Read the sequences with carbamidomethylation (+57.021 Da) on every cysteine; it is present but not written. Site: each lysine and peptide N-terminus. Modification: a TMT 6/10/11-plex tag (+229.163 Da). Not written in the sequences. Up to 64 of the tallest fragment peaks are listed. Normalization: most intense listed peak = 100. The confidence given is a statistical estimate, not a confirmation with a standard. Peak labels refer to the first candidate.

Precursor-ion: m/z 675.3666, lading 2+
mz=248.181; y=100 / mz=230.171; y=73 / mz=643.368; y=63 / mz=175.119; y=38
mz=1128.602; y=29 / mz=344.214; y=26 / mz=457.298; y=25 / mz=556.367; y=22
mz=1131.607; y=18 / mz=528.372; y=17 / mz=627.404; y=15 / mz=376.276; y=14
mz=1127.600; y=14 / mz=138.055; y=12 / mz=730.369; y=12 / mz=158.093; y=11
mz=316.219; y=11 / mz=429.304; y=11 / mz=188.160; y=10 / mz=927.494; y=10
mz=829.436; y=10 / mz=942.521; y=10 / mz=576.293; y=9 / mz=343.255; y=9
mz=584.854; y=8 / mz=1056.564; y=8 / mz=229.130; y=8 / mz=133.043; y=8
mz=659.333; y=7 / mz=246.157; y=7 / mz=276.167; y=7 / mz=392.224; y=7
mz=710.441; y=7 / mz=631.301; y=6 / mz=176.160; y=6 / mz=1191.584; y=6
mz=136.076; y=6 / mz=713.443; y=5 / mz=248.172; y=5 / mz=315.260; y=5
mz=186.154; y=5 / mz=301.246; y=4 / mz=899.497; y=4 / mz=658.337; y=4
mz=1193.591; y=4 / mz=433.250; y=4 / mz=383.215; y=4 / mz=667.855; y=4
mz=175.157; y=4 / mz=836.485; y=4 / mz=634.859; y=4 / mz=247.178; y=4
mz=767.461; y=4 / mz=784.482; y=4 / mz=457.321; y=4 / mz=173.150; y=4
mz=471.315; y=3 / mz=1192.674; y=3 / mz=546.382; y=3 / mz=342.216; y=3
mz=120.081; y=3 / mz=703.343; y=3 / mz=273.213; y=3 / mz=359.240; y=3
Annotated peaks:
175.119  y1
246.157  y2
359.240  y3
576.293  y5
344.214  b1
457.298  b2
556.367  b3
627.404  b4
158.093  y1-NH3
229.130  y2-NH3
342.216  y3-NH3
659.333  y6-CH4SO
730.369  y7-CH4SO
829.436  y8-CH4SO
942.521  y9-CH4SO
710.441  b5-CH4SO
767.461  b6-CH4SO
927.494  b7-CH4SO
316.219  a1
429.304  a2
528.372  a3
643.368  p-CH4SO^2
133.043  imm. C(cam)
230.171  whole tag
Candidate: NLVAM(ox)GCLAR
Probability: 99%
Competing matches: -
Modified residues: oxidation on M5 | Calculated monoisotopic mass: 1348.7158 Da | Cleavages seen: 8 of 9 | From protein: Immunoglobulin heavy constant mu (Ighm, P01872) | Protein's organism: Mus musculus | Measured neutral mass: 1348.719 Da | Residues whose order the peaks leave open: G6-C7

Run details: The sample was prepared from Mus musculus. Sample conditions: material: spinal cord, Triton X-100 insoluble fraction; extract: 0.5% Triton X-100 insoluble fraction. The proteins had been digested by trypsin. Mass spectrometer: Orbitrap Fusion Lumos.